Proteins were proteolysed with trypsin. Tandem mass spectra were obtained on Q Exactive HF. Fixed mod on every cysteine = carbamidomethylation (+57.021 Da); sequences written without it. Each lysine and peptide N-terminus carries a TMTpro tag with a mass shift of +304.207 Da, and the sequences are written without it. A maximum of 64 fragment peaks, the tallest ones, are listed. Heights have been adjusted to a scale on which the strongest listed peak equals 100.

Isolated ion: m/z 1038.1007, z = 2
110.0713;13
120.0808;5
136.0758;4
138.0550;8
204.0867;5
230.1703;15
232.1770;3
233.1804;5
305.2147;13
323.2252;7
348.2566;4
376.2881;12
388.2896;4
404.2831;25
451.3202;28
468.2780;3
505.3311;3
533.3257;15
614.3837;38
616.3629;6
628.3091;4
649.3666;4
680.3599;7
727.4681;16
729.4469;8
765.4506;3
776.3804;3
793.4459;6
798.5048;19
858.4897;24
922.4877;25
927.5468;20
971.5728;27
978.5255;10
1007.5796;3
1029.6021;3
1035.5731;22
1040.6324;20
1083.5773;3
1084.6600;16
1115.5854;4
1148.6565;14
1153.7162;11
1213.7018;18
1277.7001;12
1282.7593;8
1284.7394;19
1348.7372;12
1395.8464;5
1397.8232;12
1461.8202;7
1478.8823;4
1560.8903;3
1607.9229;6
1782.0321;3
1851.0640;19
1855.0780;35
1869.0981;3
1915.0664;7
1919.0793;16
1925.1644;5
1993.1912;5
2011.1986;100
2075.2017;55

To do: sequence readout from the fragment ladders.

The precursor, m/z 1038.1007 with charge state 2+, has neutral mass 2074.187 Da.

y ladder from the C-terminus, baseline water + proton = 19.018:
y1 451.3202: +432.3024 = K(+304.21)
y2 614.3837: +163.0635 = Y
y3 727.4681: +113.0844 = L/I
y4 798.5048: +71.0367 = A
y5 927.5468: +129.0420 = E
y6 1040.6324: +113.0856 = L/I
y7 1153.7162: +113.0838 = L/I
y8 1282.7593: +129.0431 = E
y9 1395.8464: +113.0871 = L/I
The gap from the last y ion to the whole peptide (MH+) is 679.35, which corresponds to residues not identified by this step

b series read N-terminus first; origin at a proton (1.007):
b1 404.2831: +403.2758 = V with the terminal +304.21
b2 533.3257: +129.0426 = E
b3 680.3599: +147.0342 = M(+15.99)
b4 793.4459: +113.0860 = L/I
b5 922.4877: +129.0418 = E
b6 1035.5731: +113.0854 = L/I
b7 1148.6565: +113.0834 = L/I
b8 1277.7001: +129.0436 = E
b9 1348.7372: +71.0371 = A
b10 1461.8202: +113.0830 = L/I
MH+ less water exceeds the last b ion by 595.36, corresponding to a gap that fits K(+304.21) + Y (order open)

VEM(+15.99)LEIIEAIYK, calculated mass 2074.188 Da, is the peptide that was matched. Caveat: nothing in these steps tells L from I.

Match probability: 99%
Explained peaks:
* 136.0758 = immonium Y
* 305.2147 = tag ion
* 376.2881 = a1
* 404.2831 = b1
* 451.3202 = y1
* 505.3311 = a2
* 533.3257 = b2
* 614.3837 = y2
* 616.3629 = b3-64
* 680.3599 = b3
* 727.4681 = y3
* 729.4469 = b4-64
* 765.4506 = a4
* 793.4459 = b4
* 798.5048 = y4
* 858.4897 = b5-64
* 922.4877 = b5
* 927.5468 = y5
* 971.5728 = b6-64
* 1007.5796 = a6
* 1035.5731 = b6
* 1040.6324 = y6
* 1084.6600 = b7-64
* 1148.6565 = b7
* 1153.7162 = y7
* 1213.7018 = b8-64
* 1277.7001 = b8
* 1282.7593 = y8
* 1284.7394 = b9-64
* 1348.7372 = b9
* 1395.8464 = y9
* 1397.8232 = b10-64
* 1461.8202 = b10
* 1478.8823 = y10-64
* 1560.8903 = b11-64
* 1607.9229 = y11-64
* 2075.2017 = parent